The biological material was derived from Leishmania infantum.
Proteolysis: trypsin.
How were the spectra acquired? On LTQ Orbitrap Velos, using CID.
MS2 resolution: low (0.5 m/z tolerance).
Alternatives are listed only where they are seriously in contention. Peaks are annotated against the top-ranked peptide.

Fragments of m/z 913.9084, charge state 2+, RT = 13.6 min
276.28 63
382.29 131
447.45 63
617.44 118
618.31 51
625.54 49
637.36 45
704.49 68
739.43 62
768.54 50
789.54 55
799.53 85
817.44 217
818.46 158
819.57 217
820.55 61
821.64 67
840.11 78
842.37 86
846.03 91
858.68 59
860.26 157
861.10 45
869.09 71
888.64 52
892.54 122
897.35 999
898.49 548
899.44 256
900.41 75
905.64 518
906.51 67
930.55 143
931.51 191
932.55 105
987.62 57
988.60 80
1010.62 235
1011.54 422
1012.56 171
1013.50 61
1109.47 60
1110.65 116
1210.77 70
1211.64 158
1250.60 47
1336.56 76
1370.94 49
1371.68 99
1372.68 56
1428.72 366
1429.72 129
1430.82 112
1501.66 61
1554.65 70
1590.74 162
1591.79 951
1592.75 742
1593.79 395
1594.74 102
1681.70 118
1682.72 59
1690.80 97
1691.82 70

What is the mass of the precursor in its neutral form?
1825.802 Da, the result of (m/z minus 1.00728) times 2.

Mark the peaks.
y2 = 276.28, y6 = 739.43, y8 = 897.35, y9 = 1010.62, y10 = 1109.47, y11 = 1210.77, y14 = 1590.74, b5 = 617.44, b7 = 817.44, b8 = 930.55, b9 = 987.62, b3-H2O = 382.29, b7-H2O = 799.53, a7 = 789.54, b5 M+1 = 618.31, y8 M+1 = 898.49

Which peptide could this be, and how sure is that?
HVYGC(+57.02)TVIGTC(+57.02)SSEEK - near certain, 99%

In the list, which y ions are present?
y2, y6, y8, y9, y10, y11 and y14.

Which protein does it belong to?
Oxidoreductase_-_putative (LINF_360050900, A0A6L0Y2L2), residues 168 to 183 (other genes whose proteins hold it: 1).

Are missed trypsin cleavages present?
No missed sites.

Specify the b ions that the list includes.
b5, b7, b8 and b9.